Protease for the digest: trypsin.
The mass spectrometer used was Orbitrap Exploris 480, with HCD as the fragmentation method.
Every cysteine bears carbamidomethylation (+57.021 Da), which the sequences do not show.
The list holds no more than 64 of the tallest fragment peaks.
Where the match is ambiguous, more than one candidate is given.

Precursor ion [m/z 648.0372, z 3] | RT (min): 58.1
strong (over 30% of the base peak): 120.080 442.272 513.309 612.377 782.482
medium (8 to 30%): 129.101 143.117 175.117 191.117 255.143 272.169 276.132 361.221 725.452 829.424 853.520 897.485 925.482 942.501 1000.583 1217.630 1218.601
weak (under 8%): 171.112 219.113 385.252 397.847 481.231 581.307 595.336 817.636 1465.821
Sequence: GVGNGISMLIFAGIVAGLPR [confident]
Modifications: none; Formula: C88H148N24O23S; Mass error: +1.4 ppm; Explained intensity: 90%; Cleavages seen: 11 of 19; Precursor neutral mass: 1941.090 Da; Stretches of unproven order: G1-L9
Ions assigned: 513.309: y5, 442.272: y4, 612.377: y6, 120.080: F immonium, 782.482: y8, 129.101: a2, 853.520: y9, 942.501: b10, 1000.583: y10, 1217.630: b13, 255.143: y2-17, 272.169: y2, 829.424: b9, 175.117: y1, 276.132: internal FAG, 143.117: internal GI-28, 925.482: b10-17, 191.117: internal FA-28, 219.113: internal FA, 481.231: b6-17, 171.112: internal GI, 385.252: y3